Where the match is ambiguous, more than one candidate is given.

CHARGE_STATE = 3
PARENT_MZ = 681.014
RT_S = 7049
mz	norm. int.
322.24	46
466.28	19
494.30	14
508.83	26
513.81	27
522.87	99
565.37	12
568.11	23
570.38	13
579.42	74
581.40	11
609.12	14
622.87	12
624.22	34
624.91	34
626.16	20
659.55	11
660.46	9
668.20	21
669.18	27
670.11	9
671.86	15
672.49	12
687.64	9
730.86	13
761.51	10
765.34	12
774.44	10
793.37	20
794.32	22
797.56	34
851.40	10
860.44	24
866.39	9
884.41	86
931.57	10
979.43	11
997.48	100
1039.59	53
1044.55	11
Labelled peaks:
ion	m/z
y2 +FR	322.24
y4 +GD	494.30
y5 +S	581.40
y7 +DT	797.56
y8 +S	884.41
y9 +I	997.48
y14^3	609.12
b6	931.57
b6^2	466.28
b7 +I	1044.55
b7^2	522.87
b8^2 +I	579.42
b9^2 +S	622.87
b11^2 +DT	730.86
b12^2 +S	774.44
b14^2 +GD	860.44
y8-H2O	866.39
b8-H2O^2	570.38
Peptide call: TDLEK[TMT6plex]DIISDTSGDFR
Assignment confidence: 0.90
Chemical formula: C84[13C]4H142N21[15N]O33 | From protein: Annexin A2 (Anxa2, P07356) | Position in protein: 153-168 | Neutral mass: 2040.020 Da | Residues whose order the peaks leave open: T1-D2, L3-D6, D10-T11, G13-D14, F15-R16

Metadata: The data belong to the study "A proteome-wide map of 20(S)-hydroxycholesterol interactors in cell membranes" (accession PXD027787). The sample is from Mus musculus. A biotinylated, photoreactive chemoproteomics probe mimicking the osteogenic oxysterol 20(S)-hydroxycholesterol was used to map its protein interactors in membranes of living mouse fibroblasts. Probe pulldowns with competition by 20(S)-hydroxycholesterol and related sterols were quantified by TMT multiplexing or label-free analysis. Recorded for this sample: strain: NIH3T3; material: cell lysate; extract: biotinylated 20(S)-hydroxycholesterol probe pulldown; method: TMT6plex labelling, real-time search. The peptides come from proteins digested with trypsin. Acquired with CID fragmentation. Fragment masses are of low resolution, good to about 0.5 m/z.